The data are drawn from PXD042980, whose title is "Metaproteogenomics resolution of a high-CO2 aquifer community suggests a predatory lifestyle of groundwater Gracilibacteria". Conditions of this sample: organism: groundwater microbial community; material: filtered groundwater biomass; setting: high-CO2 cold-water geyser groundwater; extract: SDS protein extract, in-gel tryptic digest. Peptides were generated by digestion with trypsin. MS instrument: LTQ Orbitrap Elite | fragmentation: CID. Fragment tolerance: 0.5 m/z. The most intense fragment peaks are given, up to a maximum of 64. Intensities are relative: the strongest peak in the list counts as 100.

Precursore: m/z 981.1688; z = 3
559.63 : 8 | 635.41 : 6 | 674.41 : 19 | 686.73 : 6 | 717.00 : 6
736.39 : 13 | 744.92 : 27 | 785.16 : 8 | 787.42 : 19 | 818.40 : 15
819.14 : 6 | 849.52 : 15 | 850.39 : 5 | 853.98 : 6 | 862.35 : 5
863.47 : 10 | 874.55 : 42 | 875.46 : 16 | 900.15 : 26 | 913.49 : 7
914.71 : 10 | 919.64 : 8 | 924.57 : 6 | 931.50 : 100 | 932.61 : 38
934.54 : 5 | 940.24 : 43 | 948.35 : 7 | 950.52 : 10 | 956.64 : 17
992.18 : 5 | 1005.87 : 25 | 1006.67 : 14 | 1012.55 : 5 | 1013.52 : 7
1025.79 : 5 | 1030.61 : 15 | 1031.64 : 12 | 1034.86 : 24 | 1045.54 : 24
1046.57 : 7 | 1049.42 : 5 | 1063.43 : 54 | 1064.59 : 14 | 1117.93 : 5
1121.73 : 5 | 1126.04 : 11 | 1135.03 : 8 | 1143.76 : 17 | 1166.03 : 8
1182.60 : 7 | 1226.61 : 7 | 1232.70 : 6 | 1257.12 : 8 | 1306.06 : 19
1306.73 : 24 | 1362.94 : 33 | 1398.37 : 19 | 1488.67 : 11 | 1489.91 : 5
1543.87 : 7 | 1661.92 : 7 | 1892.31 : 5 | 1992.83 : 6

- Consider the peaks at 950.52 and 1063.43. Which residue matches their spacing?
  The difference is 112.91, which corresponds to leucine or isoleucine (L/I), residue mass 113.08.

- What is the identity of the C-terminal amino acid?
  Residue: lysine (K).

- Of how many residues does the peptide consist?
  Residues: 27.

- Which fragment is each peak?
  b6 635.41, y6 674.41, b14 2+ 744.92, y7 787.42, b15 2+ 818.40, b8 863.47, y8 874.55, y8 iso1 875.46, b16 2+ 900.15, y9-H2O 913.49, y9 931.50, y9 iso1 932.61, y17 2+ 940.24, b9 950.52, b17 2+ 956.64, b18 2+ 1005.87, y10-H2O 1012.55, y10-NH3 1013.52, y10 1030.61, y10 iso1 1031.64, b19 2+ 1034.86, b10-H2O 1045.54, b10-H2O iso1 1046.57, b10 1063.43, b10 iso1 1064.59, b21-H2O 2+ or b21-NH3 2+ 1126.04, y11 1143.76, b24 2+ 1306.06, y12 1306.73, b25 2+ 1362.94, b26 2+ 1398.37, b14 1488.67

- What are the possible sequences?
  MVFAGELDSLPEQAFYLVGSIDEVIAK
Confidence in the match: 0.99

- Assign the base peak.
  At m/z 931.50: y9, corresponding to the last 9 residues (GSIDEVIAK), charge 1+.